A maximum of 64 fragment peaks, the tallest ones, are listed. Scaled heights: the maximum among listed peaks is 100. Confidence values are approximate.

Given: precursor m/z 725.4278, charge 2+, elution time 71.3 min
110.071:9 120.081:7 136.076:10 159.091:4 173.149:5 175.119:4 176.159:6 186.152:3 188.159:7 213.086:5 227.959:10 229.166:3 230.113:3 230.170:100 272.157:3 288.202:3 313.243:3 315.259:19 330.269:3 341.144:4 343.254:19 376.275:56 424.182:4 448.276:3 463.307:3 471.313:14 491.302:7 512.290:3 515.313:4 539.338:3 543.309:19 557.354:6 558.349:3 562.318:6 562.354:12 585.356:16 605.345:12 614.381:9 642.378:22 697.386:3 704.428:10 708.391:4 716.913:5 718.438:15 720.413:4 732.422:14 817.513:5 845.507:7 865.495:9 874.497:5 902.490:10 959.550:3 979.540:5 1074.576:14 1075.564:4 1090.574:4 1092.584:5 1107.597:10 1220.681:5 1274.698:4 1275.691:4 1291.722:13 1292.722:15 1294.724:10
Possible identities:
#1 (tmt)-IQNFLNDK(tmt): very high
Mods: a TMT 6/10/11-plex tag on the N-terminus and a TMT 6/10/11-plex tag on K8; Monoisotopic mass: 1448.8393 Da; Mass error: +1.2 ppm; Explained intensity: 54%; Cleavages seen: 7 of 7; From protein: D4, isoform A (d4, Q7K3G5); Residues: 21-28; Organism: Drosophila melanogaster; Residues the ladder does not order: none
Fragment annotation: 120.081 = imm(F); 230.170 = cleaved tag; 315.259 = a1; 343.254 = b1; 376.275 = y1; 471.313 = b2; 491.302 = y2; 585.356 = b3; 605.345 = y3; 704.428 = a4; 716.913 = parent-NH3²⁺; 732.422 = b4; 817.513 = a5; 845.507 = b5; 865.495 = y5; 959.550 = b6; 979.540 = y6; 1074.576 = b7; 1090.574 = y7-NH3; 1107.597 = y7

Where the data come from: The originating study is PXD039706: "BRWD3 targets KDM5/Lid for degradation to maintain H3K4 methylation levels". The sample comes from Drosophila melanogaster. Experimental condition: material: embryos; time: 18-24 h after egg laying; extract: anti-HA immunoprecipitation; mixed conditions: BRWD3-HA IP and Oregon-R control IP, 3 replicates each. Digestion of the proteins employed trypsin. The mass spectrometer used was Orbitrap Fusion, with HCD as the fragmentation method.